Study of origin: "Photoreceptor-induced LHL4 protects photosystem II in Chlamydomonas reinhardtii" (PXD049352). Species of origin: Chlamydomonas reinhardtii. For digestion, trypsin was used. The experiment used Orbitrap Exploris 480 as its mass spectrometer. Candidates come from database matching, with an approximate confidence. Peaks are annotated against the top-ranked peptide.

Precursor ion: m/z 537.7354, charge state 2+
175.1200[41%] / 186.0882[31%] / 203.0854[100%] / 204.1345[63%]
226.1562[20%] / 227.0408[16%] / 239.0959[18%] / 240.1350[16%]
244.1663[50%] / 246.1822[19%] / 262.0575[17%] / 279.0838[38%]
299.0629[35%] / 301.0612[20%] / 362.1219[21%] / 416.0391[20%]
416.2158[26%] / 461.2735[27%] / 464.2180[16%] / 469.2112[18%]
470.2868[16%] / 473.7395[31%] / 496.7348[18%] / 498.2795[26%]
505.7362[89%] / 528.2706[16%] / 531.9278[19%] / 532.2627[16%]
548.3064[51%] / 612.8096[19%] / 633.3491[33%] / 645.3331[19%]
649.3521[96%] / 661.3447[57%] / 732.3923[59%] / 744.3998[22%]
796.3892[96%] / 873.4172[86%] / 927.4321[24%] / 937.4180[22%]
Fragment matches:
y2	246.1822
b2	279.0838
b3-CH4SO	362.1219
y5	461.2735
y9^2	464.2180
prec-CH4SO^2	505.7362
y6	548.3064
y7	649.3521
y8-CH4SO	732.3923
y8	796.3892
y9	927.4321
Proposed peptides:
1) M[Oxidation]MM[Oxidation]TSGSAVK (good, 90%)
2) MM[Oxidation]M[Oxidation]TSGSAVK (speculative, 10%)
The fragments leave the site open.
Chemical formula: C41H75N11O16S3
Calculated monoisotopic mass: 1073.4555 Da
Error: +0.7 ppm
Explained intensity: 38%
Bonds covered: 6 of 9
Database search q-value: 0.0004
Protein match: ADP,ATP carrier protein (ABT, P27080)
Taxon: Chlamydomonas reinhardtii
Precursor neutral mass: 1073.456 Da
Order not shown by the fragments: G6-A8, V9-K10